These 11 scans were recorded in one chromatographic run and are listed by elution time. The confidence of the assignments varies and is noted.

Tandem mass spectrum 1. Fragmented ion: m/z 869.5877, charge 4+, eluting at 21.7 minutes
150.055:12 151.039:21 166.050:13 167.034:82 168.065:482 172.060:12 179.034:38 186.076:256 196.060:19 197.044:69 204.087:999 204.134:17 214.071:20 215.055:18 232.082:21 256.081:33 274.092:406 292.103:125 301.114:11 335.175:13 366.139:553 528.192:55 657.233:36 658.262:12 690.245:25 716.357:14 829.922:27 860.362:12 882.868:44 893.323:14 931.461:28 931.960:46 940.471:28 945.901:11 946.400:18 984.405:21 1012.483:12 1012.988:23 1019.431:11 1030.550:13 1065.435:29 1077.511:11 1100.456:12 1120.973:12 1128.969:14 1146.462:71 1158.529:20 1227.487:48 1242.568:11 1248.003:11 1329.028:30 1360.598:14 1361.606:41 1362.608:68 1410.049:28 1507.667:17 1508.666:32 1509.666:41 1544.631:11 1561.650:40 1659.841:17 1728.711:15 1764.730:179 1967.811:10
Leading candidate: ISEEN[Glycan:HexNAc4Hex5NeuAc1]ETTC[Carbamidomethyl]YMGK 0.90
What each peak is:
| m/z | ion |
|---|---|
| 168.065 | HexNAc-2H2O |
| 186.076 | HexNAc-H2O |
| 204.087 | HexNAc |
| 204.134 | y2+ |
| 274.092 | NeuAc-H2O |
| 292.103 | NeuAc |
| 335.175 | y3+ |
| 366.139 | HexHexNAc |
| 528.192 | Hex2HexNAc |
| 657.233 | HexHexNAcNeuAc |
| 658.262 | y5+ |
| 860.362 | y7+ |
| 882.868 | Y1++ |
| 984.405 | Y2++ |
| 1065.435 | Y3++ |
| 1146.462 | Y4++ |
| 1227.487 | b10+ |
| 1561.650 | Y0+ |
| 1764.730 | Y1+ |
| 1967.811 | Y2+ |

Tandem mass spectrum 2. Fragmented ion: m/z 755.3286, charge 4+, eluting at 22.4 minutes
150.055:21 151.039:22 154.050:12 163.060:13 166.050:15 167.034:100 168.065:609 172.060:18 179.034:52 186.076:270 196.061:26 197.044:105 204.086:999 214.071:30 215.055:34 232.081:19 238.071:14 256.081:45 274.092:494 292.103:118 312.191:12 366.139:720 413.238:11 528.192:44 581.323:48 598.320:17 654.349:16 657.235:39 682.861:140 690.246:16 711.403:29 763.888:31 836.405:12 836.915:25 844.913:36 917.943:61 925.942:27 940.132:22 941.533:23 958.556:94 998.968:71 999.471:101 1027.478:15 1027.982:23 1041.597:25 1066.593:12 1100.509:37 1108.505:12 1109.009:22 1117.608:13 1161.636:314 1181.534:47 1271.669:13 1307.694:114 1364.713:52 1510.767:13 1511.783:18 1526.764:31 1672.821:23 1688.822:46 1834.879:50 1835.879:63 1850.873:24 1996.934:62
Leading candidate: TPLTAN[Glycan:HexNAc4Hex5Fuc1NeuAc1]ITK 0.90
What each peak is:
| m/z | ion |
|---|---|
| 168.065 | HexNAc-2H2O |
| 186.076 | HexNAc-H2O |
| 204.086 | HexNAc |
| 274.092 | NeuAc-H2O |
| 292.103 | NeuAc |
| 312.191 | b3+ |
| 366.139 | HexHexNAc |
| 413.238 | b4+ |
| 528.192 | Hex2HexNAc |
| 581.323 | Y1++ |
| 598.320 | b6+ |
| 654.349 | Y1+Fuc++ |
| 657.235 | HexHexNAcNeuAc |
| 682.861 | Y2++ |
| 711.403 | b7+ |
| 763.888 | Y3++ |
| 844.913 | Y4++ |
| 925.942 | Y5++ |
| 958.556 | Y0+ |
| 1161.636 | Y1+ |
| 1307.694 | Y1+Fuc+ |
| 1364.713 | Y2+ |
| 1510.767 | Y2+Fuc+ |
| 1511.783 | Y2+Fuc+ iso1 |
| 1526.764 | Y3+ |
| 1688.822 | Y4+ |
| 1850.873 | Y5+ |

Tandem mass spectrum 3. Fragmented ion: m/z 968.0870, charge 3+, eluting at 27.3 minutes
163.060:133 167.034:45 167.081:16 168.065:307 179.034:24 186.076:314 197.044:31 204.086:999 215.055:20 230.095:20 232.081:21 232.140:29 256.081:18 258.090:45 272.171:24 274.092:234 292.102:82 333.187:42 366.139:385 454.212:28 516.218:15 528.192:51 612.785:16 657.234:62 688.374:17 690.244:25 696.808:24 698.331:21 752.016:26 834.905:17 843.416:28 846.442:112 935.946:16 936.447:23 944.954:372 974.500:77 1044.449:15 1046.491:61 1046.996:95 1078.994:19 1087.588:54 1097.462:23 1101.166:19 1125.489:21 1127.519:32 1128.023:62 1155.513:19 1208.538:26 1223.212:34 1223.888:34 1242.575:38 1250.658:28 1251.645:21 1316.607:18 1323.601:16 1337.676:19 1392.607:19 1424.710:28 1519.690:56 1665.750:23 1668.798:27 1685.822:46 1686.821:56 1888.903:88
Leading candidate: FNSSYLQGTNQITGR plus an N-glycan near 1216 Da; its composition is open 0.90
What each peak is:
| m/z | ion |
|---|---|
| 168.065 | HexNAc-2H2O |
| 186.076 | HexNAc-H2O |
| 204.086 | HexNAc |
| 232.140 | y2+ |
| 333.187 | y3+ |
| 366.139 | HexHexNAc |
| 528.192 | Hex2HexNAc |
| 688.374 | y6+ |
| 752.016 | Y3+++ |
| 843.416 | Y0++ |
| 846.442 | y8+ |
| 944.954 | Y1++ |
| 974.500 | y9+ |
| 1046.491 | Y2++ |
| 1046.996 | Y2++ iso1 |
| 1087.588 | y10+ |
| 1127.519 | Y3++ |
| 1128.023 | Y3++ iso1 |
| 1208.538 | Y4++ |
| 1250.658 | y11+ |
| 1337.676 | y12+ |
| 1424.710 | y13+ |
| 1685.822 | Y0+ |
| 1686.821 | Y0+ iso1 |
| 1888.903 | Y1+ |

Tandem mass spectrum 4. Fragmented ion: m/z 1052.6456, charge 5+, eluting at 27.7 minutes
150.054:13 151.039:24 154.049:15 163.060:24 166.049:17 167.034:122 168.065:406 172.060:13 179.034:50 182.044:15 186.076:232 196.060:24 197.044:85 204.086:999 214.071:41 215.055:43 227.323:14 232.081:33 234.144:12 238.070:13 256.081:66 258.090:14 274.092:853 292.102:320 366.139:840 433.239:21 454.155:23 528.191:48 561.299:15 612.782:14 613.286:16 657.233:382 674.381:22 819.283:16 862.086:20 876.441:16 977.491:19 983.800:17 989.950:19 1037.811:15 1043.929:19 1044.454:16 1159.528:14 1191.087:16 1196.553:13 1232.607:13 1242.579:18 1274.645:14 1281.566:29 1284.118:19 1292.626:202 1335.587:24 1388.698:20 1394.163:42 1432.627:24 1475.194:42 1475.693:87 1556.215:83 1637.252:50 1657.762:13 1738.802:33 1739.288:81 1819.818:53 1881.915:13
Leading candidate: NNATVHEQVGGPSLTSDLQAQSK carrying about 2878 Da of N-glycan of unsettled composition 0.90
What each peak is:
| m/z | ion |
|---|---|
| 168.065 | HexNAc-2H2O |
| 186.076 | HexNAc-H2O |
| 204.086 | HexNAc |
| 234.144 | y2+ |
| 274.092 | NeuAc-H2O |
| 292.102 | NeuAc |
| 366.139 | HexHexNAc |
| 433.239 | y4+ |
| 528.191 | Hex2HexNAc |
| 561.299 | y5+ |
| 657.233 | HexHexNAcNeuAc |
| 674.381 | y6+ |
| 862.086 | Y1+++ |
| 876.441 | y8+ |
| 977.491 | y9+ |
| 983.800 | Y3+++ |
| 1037.811 | Y4+++ |
| 1191.087 | Y0++ |
| 1274.645 | y12+ |
| 1292.626 | Y1++ |
| 1388.698 | y14+ |
| 1394.163 | Y2++ |
| 1475.194 | Y3++ |
| 1475.693 | Y3++ iso1 |
| 1556.215 | Y4++ |
| 1637.252 | Y5++ |
| 1881.915 | y18+ |

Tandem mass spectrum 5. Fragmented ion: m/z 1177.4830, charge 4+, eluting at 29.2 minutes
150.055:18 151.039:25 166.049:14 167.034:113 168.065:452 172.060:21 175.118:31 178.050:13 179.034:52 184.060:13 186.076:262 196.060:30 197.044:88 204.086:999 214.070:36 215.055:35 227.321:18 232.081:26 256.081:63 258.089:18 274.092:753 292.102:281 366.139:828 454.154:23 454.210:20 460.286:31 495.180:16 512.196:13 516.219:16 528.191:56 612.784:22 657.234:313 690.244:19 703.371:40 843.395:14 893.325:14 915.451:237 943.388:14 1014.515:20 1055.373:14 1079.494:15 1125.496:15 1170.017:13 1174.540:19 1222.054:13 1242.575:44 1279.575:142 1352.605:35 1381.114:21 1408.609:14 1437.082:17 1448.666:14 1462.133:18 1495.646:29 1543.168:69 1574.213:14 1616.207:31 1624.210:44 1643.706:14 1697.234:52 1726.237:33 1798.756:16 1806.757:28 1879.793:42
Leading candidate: GLTFQQN[Glycan:HexNAc4Hex5Fuc1NeuAc2]ASSM[Oxidation]C[Carbamidomethyl]VPDQDTAIR picked at isotope +1 0.90
What each peak is:
| m/z | ion |
|---|---|
| 168.065 | HexNAc-2H2O |
| 175.118 | y1+ |
| 186.076 | HexNAc-H2O |
| 204.086 | HexNAc |
| 274.092 | NeuAc-H2O |
| 292.102 | NeuAc |
| 366.139 | HexHexNAc |
| 460.286 | y4+ |
| 512.196 | HexHexNAcFuc |
| 528.191 | Hex2HexNAc |
| 657.234 | HexHexNAcNeuAc |
| 703.371 | y6+ |
| 843.395 | b8-NH3+ |
| 915.451 | y8+ |
| 1014.515 | y9+ |
| 1174.540 | y10+ |
| 1279.575 | Y1++ |
| 1352.605 | Y1+Fuc++ |
| 1381.114 | Y2++ |
| 1408.609 | y12+ |
| 1462.133 | Y3++ |
| 1495.646 | y13+ |
| 1543.168 | Y4++ |

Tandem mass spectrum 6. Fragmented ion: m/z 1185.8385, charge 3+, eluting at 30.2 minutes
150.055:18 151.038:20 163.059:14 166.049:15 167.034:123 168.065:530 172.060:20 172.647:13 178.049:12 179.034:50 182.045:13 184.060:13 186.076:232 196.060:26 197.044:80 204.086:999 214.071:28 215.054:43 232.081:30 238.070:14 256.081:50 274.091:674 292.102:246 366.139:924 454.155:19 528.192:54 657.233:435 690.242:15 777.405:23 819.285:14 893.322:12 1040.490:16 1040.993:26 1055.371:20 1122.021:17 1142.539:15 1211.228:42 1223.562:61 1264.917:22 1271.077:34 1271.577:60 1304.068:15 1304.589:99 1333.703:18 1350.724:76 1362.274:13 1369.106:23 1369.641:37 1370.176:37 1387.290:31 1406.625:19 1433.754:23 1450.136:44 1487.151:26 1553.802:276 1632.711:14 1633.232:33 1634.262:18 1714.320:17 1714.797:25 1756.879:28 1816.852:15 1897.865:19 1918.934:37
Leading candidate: unassigned

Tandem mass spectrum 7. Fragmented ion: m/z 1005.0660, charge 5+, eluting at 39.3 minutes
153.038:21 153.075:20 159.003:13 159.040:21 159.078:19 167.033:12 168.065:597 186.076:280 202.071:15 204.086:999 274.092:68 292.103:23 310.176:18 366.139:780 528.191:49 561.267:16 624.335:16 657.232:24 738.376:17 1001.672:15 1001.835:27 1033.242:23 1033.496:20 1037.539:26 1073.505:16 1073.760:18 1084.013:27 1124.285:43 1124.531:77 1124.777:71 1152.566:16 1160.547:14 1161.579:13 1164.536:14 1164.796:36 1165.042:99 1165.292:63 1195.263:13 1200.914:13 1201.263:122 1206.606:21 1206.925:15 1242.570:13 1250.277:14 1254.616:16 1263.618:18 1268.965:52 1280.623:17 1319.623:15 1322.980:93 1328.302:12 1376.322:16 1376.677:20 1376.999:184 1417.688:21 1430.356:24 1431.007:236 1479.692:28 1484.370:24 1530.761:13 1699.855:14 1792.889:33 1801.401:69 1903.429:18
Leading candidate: EEQYNSTYRVVSVLTVLHQDWLNGKEYK carrying about 1623 Da of N-glycan of unsettled composition 0.90
What each peak is:
| m/z | ion |
|---|---|
| 168.065 | HexNAc-2H2O |
| 186.076 | HexNAc-H2O |
| 204.086 | HexNAc |
| 310.176 | y2+ |
| 366.139 | HexHexNAc |
| 528.191 | Hex2HexNAc |
| 624.335 | y5+ |
| 738.376 | y6+ |
| 1037.539 | y8+ |
| 1073.505 | Y5++++ |
| 1073.760 | Y5++++ iso1 |
| 1152.566 | y9+ |
| 1201.263 | Y1+++ |
| 1268.965 | Y2+++ |
| 1280.623 | y10+ |
| 1322.980 | Y3+++ |
| 1376.999 | Y4+++ |
| 1417.688 | y11+ |
| 1431.007 | Y5+++ |
| 1530.761 | y12+ |
| 1699.855 | Y0++ |
| 1801.401 | Y1++ |

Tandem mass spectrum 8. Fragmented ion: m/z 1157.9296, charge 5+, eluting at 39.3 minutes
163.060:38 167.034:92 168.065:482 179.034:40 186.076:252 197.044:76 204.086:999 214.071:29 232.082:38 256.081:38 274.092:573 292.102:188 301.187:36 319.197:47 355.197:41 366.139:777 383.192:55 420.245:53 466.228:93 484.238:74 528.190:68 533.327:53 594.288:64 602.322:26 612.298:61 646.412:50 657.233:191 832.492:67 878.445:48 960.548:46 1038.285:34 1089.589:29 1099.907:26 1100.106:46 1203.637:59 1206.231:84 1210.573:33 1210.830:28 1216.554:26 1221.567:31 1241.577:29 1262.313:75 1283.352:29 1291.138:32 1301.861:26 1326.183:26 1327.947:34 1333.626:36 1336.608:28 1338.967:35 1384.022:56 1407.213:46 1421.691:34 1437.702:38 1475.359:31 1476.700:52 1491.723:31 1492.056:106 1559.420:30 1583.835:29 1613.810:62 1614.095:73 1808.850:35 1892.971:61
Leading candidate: GSFPWQAKMVSHHN[Glycan:HexNAc4Hex5NeuAc2]LTTGATLINEQWLLTTAK 0.90
What each peak is:
| m/z | ion |
|---|---|
| 168.065 | HexNAc-2H2O |
| 186.076 | HexNAc-H2O |
| 204.086 | HexNAc |
| 274.092 | NeuAc-H2O |
| 292.102 | NeuAc |
| 301.187 | y3-H2O+ |
| 319.197 | y3+ |
| 366.139 | HexHexNAc |
| 420.245 | y4+ |
| 528.190 | Hex2HexNAc |
| 533.327 | y5+ |
| 602.322 | y10++ |
| 646.412 | y6+ |
| 657.233 | HexHexNAcNeuAc |
| 832.492 | y7+ |
| 960.548 | y8+ |
| 1089.589 | y9+ |
| 1203.637 | y10+ |
| 1437.702 | Y4+++ |
| 1491.723 | Y5+++ |
| 1492.056 | Y5+++ iso1 |

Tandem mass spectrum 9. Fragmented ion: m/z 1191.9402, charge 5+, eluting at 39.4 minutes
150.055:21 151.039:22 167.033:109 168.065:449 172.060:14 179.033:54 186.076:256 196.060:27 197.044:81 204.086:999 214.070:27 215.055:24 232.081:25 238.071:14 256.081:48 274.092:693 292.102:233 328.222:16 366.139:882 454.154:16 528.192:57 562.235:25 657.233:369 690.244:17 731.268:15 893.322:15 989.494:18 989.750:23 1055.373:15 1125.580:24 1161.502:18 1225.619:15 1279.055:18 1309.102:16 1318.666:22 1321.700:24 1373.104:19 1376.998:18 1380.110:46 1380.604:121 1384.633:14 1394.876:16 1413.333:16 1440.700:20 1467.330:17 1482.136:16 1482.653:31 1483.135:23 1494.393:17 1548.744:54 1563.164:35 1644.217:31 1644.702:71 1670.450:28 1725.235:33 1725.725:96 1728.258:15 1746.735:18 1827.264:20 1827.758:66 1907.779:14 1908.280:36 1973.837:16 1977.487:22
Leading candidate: not identified

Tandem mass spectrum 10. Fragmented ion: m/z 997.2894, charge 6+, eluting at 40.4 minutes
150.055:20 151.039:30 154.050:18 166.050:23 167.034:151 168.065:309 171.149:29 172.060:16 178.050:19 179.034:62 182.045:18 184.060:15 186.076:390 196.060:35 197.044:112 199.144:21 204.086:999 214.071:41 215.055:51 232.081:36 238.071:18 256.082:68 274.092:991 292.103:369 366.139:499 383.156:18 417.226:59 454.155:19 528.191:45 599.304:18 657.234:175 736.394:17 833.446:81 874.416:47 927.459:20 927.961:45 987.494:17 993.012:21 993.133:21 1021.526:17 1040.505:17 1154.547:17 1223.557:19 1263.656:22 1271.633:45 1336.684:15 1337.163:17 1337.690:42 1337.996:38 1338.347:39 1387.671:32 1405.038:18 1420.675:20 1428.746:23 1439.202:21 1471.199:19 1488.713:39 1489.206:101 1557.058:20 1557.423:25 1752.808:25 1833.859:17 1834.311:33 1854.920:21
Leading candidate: unassigned

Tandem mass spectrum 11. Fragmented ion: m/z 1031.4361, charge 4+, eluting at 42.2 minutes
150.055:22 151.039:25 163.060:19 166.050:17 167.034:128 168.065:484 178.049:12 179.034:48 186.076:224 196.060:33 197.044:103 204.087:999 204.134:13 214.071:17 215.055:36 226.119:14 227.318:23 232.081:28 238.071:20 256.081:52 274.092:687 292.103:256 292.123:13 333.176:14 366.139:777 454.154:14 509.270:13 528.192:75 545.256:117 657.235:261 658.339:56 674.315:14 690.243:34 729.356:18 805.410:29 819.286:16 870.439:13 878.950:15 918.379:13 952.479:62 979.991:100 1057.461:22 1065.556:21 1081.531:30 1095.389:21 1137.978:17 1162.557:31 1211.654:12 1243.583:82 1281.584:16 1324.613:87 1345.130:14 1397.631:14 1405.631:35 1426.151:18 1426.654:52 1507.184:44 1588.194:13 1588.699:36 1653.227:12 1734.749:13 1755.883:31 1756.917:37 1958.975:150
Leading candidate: YLGN[Glycan:HexNAc4Hex6NeuAc2]ATAIFFLPDEGK 0.90
What each peak is:
| m/z | ion |
|---|---|
| 168.065 | HexNAc-2H2O |
| 186.076 | HexNAc-H2O |
| 204.087 | HexNAc |
| 204.134 | y2+ |
| 274.092 | NeuAc-H2O |
| 292.103 | NeuAc |
| 333.176 | y3+ |
| 366.139 | HexHexNAc |
| 528.192 | Hex2HexNAc |
| 545.256 | y5+ |
| 657.235 | HexHexNAcNeuAc |
| 658.339 | y6+ |
| 674.315 | b7-NH3+ |
| 805.410 | y7+ |
| 952.479 | y8+ |
| 979.991 | Y1++ |
| 1065.556 | y9+ |
| 1081.531 | b10-NH3+ |
| 1162.557 | Y3++ |
| 1211.654 | b11+ |
| 1243.583 | Y4++ |
| 1324.613 | Y5++ |
| 1755.883 | Y0+ |
| 1958.975 | Y1+ |

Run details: Proteins digested either in solution (ISD) or by protein aggregation capture (PAC); optional plasma pretreatments coded SMSC and RPR; LC-MS/MS proteomics. Sample conditions: material: plasma. The protease here was trypsin. Which fragmentation method? HCD.